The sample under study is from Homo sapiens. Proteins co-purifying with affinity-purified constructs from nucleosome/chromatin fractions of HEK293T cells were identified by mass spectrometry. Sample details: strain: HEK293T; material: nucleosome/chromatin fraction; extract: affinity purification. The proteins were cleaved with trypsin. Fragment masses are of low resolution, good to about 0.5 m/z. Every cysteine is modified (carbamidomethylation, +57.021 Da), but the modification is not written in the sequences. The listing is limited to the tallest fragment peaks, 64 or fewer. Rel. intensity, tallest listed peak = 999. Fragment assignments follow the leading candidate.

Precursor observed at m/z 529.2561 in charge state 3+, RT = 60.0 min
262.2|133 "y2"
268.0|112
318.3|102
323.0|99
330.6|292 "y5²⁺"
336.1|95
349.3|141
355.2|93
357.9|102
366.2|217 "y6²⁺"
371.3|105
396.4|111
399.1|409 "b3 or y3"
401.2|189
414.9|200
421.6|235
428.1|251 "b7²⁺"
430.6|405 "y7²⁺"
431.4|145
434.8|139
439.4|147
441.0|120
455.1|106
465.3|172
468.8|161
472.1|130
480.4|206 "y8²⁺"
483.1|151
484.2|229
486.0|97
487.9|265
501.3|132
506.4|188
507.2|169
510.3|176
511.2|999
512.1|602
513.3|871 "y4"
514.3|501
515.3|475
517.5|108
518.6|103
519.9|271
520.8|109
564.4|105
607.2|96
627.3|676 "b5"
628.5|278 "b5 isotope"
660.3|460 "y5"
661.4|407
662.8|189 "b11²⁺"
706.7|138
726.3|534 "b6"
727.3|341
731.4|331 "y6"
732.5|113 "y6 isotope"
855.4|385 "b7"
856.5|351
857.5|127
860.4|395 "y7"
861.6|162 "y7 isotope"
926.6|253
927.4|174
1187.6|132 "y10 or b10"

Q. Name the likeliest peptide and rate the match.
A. [-17.0265]-QRMDLVEAFNHSR - confident

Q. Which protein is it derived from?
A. Transcription termination factor 2 (TTF2, Q9UNY4), residues 1047 to 1059.

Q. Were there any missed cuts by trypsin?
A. 1 skipped, after R2.